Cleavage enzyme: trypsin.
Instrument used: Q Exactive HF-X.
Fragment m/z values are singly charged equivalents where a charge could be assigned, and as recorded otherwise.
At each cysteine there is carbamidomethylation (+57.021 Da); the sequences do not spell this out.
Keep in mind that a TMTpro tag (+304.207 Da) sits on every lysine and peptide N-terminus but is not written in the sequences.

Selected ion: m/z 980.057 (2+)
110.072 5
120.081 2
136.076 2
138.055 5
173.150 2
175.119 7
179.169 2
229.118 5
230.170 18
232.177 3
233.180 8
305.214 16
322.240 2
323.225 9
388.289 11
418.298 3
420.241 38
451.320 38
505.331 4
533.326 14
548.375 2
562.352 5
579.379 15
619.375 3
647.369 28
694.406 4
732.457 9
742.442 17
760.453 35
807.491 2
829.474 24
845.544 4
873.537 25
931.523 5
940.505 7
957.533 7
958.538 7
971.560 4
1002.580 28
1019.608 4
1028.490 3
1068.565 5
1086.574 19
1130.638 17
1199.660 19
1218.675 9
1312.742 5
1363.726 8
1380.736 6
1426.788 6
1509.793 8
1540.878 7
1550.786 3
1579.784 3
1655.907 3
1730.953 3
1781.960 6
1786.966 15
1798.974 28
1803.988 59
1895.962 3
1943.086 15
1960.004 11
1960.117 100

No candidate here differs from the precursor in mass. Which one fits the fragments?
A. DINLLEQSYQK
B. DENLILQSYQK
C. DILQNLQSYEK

A fits best. Matching the b and y ions to the spectrum gives 17 for A, 9 for B and 4 for C.

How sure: firm, 99%
Assigned peaks:
mz,ion
136.076,imm Y
305.214,cleaved tag
420.241,b1
451.320,y1
505.331,a2
533.326,b2
562.352,y2-NH3
579.379,y2
619.375,a3
647.369,b3
732.457,a4
742.442,y3
760.453,b4
829.474,y4
845.544,a5
873.537,b5
940.505,y5-NH3
957.533,y5
958.538,y5 13C
1002.580,b6
1068.565,y6-H2O
1086.574,y6
1130.638,b7
1199.660,y7
1312.742,y8
1380.736,b9
1426.788,y9